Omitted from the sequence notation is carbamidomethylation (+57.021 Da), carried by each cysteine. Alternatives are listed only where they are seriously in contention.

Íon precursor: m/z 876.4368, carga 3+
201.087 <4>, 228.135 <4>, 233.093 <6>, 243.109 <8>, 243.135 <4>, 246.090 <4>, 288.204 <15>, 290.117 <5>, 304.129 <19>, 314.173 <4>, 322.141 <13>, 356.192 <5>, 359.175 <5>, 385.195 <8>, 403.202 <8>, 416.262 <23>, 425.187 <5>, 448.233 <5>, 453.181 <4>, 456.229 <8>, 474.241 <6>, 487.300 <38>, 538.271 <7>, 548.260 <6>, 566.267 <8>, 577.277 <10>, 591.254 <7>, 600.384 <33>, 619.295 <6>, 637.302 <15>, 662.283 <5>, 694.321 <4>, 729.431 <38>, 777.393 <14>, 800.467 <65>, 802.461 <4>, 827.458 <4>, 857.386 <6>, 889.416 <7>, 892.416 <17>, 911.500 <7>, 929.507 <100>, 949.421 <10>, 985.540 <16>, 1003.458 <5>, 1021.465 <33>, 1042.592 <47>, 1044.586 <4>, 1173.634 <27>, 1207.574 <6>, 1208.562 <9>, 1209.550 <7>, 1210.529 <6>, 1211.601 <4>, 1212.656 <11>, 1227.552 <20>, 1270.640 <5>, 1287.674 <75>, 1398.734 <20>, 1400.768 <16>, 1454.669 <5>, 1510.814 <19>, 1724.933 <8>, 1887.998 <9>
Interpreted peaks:
288.20 y2 +LR
416.26 y3 +Q
487.30 y4 +A
600.38 y5 +L
729.43 y6 +E
800.47 y7 +A
929.51 y8 +E
1042.59 y9 +L
1173.63 y10 +M
1287.67 y11 +N
1400.77 y12 +I
322.14 b3 +YSA
453.18 b4 +M
566.27 b5 +L
637.30 b6 +A
694.32 b7 +G
857.39 b8 +Y
1227.55 b11 +QNQ
1454.67 b13 +IN
911.50 y8-H2O
1270.64 y11-NH3
1510.81 y13-H2O
233.09 b2-H2O
304.13 b3-H2O
548.26 b5-H2O
619.30 b6-H2O
1210.53 b11-NH3
425.19 a4
538.27 a5
201.09 EA internal
228.14 IN internal
243.11 QN internal
243.14 LE internal
246.09 NM internal
290.12 SAM internal
314.17 LEA internal
356.19 NQI internal
359.18 INM internal
403.20 SAML internal
Shortlist:
1) YSAMLAGYQNQINMLEAELAQLR 0.99
Modifications: none
Molecular formula: C114H183N31O36S2
Precursor mass error: +0.1 ppm
Bonds covered: 17 of 22
Source protein: Keratin 94 (krt94, Q05AL9)
Position in protein: 347-369
Precursor neutral mass: 2626.289 Da

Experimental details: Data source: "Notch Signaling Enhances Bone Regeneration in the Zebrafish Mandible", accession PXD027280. The specimen is from Danio rerio. The study asks how Notch signaling affects bone regeneration after mandibular injury in zebrafish, using pharmacological Notch inhibition and conditional transgenic Notch stimulation. Proteomics of the regenerating mandible tissue was used to examine how Notch shapes the metabolic landscape of the callus. Conditions of this sample: material: regenerating mandible tissue. The protease used was trypsin. Instrument used: Q Exactive HF. The software merged each recognised isotope cluster into one peak at charge 1.